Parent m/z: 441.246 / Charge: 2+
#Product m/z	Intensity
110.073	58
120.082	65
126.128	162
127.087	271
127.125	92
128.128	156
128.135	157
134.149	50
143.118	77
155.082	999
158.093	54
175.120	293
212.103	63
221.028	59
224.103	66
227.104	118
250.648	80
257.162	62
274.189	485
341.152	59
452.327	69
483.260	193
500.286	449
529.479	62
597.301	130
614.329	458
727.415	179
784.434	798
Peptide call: PGINPEVR
Est. probability: 99%
Other possibilities: none
Modified residues: none
Monoisotopic mass: 880.4767 Da
Cleavages seen: 6 of 7
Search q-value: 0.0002
From protein: Methylcrotonoyl-CoA carboxylase subunit alpha, mitochondrial (Mccc1, Q99MR8)
Neutral mass: 880.477 Da
Residues the ladder does not order: P5-E6
Fragment matches: {"a2": 127.087, "b2": 155.082, "y1-NH3": 158.093, "y1": 175.120, "int NP": 212.103, "int PE": 227.104, "y4++": 250.648, "y2-NH3": 257.162, "y2": 274.189, "y4-NH3": 483.260, "y4": 500.286, "y5-NH3": 597.301, "y5": 614.329, "y6": 727.415, "y7": 784.434}

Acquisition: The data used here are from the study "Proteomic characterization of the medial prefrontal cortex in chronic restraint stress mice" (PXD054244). Species: Mus musculus. The peptides come from proteins digested with trypsin. Instrument | Orbitrap Fusion Lumos.